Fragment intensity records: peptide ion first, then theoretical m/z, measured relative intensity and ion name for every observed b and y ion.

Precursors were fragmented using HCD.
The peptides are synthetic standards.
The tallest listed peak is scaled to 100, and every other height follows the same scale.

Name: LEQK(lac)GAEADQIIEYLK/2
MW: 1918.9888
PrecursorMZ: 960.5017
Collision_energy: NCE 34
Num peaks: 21
147.113 24 y1
243.134 49 b2
260.197 21 y2
371.193 35 b3
423.260 30 y3
552.303 41 y4
571.309 16 b4
665.387 39 y5
699.367 5 b6
778.471 15 y6
828.410 3 b7
906.529 15 y7
1021.556 24 y8
1092.594 40 y9
1142.532 3 b10
1221.636 39 y10
1255.616 5 b11
1292.673 28 y11
1349.695 100 y12
1549.811 26 y13
1660.807 6 b14

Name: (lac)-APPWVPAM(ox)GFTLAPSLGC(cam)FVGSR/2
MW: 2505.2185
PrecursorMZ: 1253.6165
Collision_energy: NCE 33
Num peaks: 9
175.119 32 y1
241.118 100 b2
319.172 33 y3
338.171 67 b3
418.241 10 y4
524.250 89 b4
565.309 14 y5
623.319 52 b5
1568.789 32 y15

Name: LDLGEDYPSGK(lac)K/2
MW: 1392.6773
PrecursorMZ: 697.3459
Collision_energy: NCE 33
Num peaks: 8
147.113 88 y1
229.118 60 b2
347.229 14 y2
588.335 100 y5
751.398 42 y6
866.425 37 y7
1052.490 43 y9
1280.600 19 y11

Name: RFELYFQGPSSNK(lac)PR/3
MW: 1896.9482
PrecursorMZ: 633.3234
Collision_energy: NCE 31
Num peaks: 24
175.119 45 y1
272.172 44 y2
273.655 1 b4²⁺
355.187 5 b5²⁺
428.721 6 b6²⁺
429.227 38 y7²⁺
433.219 12 b3
457.738 10 y8²⁺
472.288 12 y3
492.751 1 b7²⁺
521.261 5 b8²⁺
521.767 7 y9²⁺
546.303 45 b4
586.331 39 y4
673.363 29 y5
709.367 100 b5
760.395 38 y6
856.435 46 b6
857.448 95 y7
914.469 65 y8
984.494 21 b7
1041.515 15 b8
1042.528 32 y9
1426.675 1 b12

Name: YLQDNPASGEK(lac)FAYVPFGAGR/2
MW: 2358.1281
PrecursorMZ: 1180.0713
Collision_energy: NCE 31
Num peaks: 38
175.119 5 y1
232.140 8 y2
277.155 4 b2
303.178 3 y3
360.199 10 y4
405.213 3 b3
507.267 4 y5
520.240 5 b4
604.320 100 y6
634.283 6 b5
703.389 19 y7
731.336 2 b6
779.388 1 y14²⁺
802.373 2 b7
863.433 4 y16²⁺
866.452 10 y8
889.405 1 b8
926.941 1 b16²⁺
937.489 10 y9
946.427 2 b9
977.968 1 y18²⁺
1000.475 1 b17²⁺
1064.505 1 b19²⁺
1075.469 1 b10
1084.557 11 y10
1275.585 2 b11
1284.674 6 y11
1413.716 2 y12
1422.654 1 b12
1470.738 9 y13
1493.691 2 b13
1557.770 7 y14
1628.807 1 y15
1656.754 1 b14
1725.859 6 y16
1755.822 1 b15
1839.902 1 y17
1954.929 1 y18

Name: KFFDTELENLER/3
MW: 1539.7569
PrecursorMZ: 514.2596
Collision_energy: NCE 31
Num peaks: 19
175.119 100 y1
209.126 3 y3²⁺
276.171 3 b2
304.162 25 y2
320.160 12 b5²⁺
330.669 2 y5²⁺
387.211 16 y6²⁺
417.246 8 y3
423.239 14 b3
441.224 3 b7²⁺
531.289 93 y4
538.266 14 b4
619.309 1 b10²⁺
639.314 19 b5
660.331 35 y5
683.830 1 b11²⁺
768.356 32 b6
773.415 17 y6
1124.526 1 b9

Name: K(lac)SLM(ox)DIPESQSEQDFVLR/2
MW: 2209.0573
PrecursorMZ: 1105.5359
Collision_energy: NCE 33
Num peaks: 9
175.119 20 y1
288.203 5 y2
401.239 10 b3
534.340 13 y4
548.275 6 b4
663.302 16 b5
1208.591 13 y10
1434.686 100 y12
1547.770 8 y13

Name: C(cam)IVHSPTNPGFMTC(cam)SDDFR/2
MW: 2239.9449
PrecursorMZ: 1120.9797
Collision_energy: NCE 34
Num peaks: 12
175.119 31 y1
274.122 49 b2
322.187 100 y2
373.190 21 b3
437.214 22 y3
510.249 46 b4
597.281 40 b5
909.425 9 b8
1332.535 63 y11
1446.578 14 y12
1644.678 76 y14
1731.710 30 y15

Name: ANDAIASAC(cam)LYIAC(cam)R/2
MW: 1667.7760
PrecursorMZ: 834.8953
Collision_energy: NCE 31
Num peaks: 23
175.119 34 y1
186.087 15 b2
301.114 62 b3
335.150 4 y2
372.151 66 b4
406.187 23 y3
485.235 11 b5
519.271 31 y4
556.273 1 b6
592.781 1 y10²⁺
643.305 6 b7
682.334 20 y5
714.342 4 b8
795.418 11 y6
874.372 7 b9
955.449 20 y7
1026.486 25 y8
1113.518 55 y9
1150.520 1 b11
1184.555 100 y10
1297.639 21 y11
1368.676 7 y12
1483.703 1 y13

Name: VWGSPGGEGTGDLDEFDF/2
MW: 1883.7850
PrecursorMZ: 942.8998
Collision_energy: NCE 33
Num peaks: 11
166.086 100 y1
281.113 82 y2
286.155 91 b2
343.176 52 b3
428.182 12 y3
430.208 32 b4
584.283 11 b6
770.347 20 b8
900.362 21 y7
1100.464 23 b12
1457.618 15 b15

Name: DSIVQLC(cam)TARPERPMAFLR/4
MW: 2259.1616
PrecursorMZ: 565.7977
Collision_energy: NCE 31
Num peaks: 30
175.119 29 y1
203.066 17 b2
288.203 24 y2
316.150 18 b3
367.705 1 y6²⁺
415.219 2 b4
435.271 1 y3
445.755 5 y7²⁺
482.266 3 y12³⁺
506.309 1 y4
535.610 10 y13³⁺
543.277 1 b5
558.803 6 y9²⁺
573.305 30 y14³⁺
585.627 1 b15³⁺
615.991 74 y15³⁺
621.319 1 b11²⁺
649.013 100 y16³⁺
656.361 1 b6
658.329 1 b17³⁺
672.372 1 y11²⁺
686.708 33 y17³⁺
734.402 5 y6
763.891 1 b13²⁺
802.911 3 y13²⁺
816.392 2 b7
859.453 4 y14²⁺
877.937 1 b15²⁺
923.482 1 y15²⁺
986.990 1 b17²⁺